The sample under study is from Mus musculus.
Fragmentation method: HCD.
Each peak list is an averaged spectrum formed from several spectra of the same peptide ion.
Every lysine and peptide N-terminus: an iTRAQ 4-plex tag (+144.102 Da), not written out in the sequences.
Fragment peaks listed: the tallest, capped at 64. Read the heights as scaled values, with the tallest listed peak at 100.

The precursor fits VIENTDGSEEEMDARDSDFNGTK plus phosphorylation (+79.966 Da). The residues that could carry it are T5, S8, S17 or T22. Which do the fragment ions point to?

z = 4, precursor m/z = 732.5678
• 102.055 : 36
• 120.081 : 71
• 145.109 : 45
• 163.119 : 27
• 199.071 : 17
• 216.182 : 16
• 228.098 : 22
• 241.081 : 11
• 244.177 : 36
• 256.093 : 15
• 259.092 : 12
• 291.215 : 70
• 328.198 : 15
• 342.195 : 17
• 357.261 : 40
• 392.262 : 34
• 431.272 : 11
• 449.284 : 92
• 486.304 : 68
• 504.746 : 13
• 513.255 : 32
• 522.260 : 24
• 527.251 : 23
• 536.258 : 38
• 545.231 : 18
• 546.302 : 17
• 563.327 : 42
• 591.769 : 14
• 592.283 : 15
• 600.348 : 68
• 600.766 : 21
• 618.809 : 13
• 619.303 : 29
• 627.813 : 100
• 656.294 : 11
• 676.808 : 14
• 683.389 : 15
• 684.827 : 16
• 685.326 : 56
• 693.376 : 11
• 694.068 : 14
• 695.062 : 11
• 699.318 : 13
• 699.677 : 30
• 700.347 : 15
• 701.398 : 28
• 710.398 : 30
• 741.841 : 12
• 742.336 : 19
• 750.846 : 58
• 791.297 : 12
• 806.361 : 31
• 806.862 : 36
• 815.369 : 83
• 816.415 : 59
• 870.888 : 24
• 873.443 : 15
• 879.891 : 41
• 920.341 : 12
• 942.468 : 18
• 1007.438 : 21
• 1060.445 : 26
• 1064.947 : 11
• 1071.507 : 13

So it is S8: VIENTDGS(ph)EEEMDARDSDFNGTK. There is a fit between b_5 at 701.398, b_6 at 816.415 and b_7 at 873.443 and S8, and none between b_5 at 701.398, b_6 at 816.415 and b_7 at 873.443 and T5. The ion evidence from y_10 2+ at 627.813, y_12 2+ at 750.846 and y_13 2+ at 815.369 matches a modified S8 and not a modification on S17. Putting the modification on S8 matches y_3 at 449.284, y_10 2+ at 627.813 and y_13 2+ at 815.369; putting it on T22 does not.

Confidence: confident
Fragment ions:
imm(E) 102.055
imm(F) 120.081
intact tag 145.109
a_1 216.182
int(EE-H2O) 241.081
b_1 244.177
int(EE) 259.092
y_1 291.215
b_2 357.261
y_2 392.262
y_3-H2O 431.272
y_3 449.284
b_3 486.304
y_4-NH3 546.302
y_4 563.327
b_4 600.348
y_10-H2O 2+ 618.809
y_10-NH3 2+ 619.303
y_10 2+ 627.813
y_11-NH3 2+ 676.808
b_5-H2O 683.389
y_11 2+ 685.326
b_5 701.398
y_5 710.398
y_12-H2O 2+ 741.841
y_12-NH3 2+ 742.336
y_12 2+ 750.846
y_13-H2O 2+ 806.361
y_13-NH3 2+ 806.862
y_13 2+ 815.369
b_6 816.415
y_14-H2O 2+ 870.888
b_7 873.443
y_14 2+ 879.891
b_8-H3PO4 942.468
y_17-H3PO4 2+ 1007.438
b_18-H3PO4 2+ 1060.445
y_18-H3PO4 2+ 1064.947
b_9-H3PO4 1071.507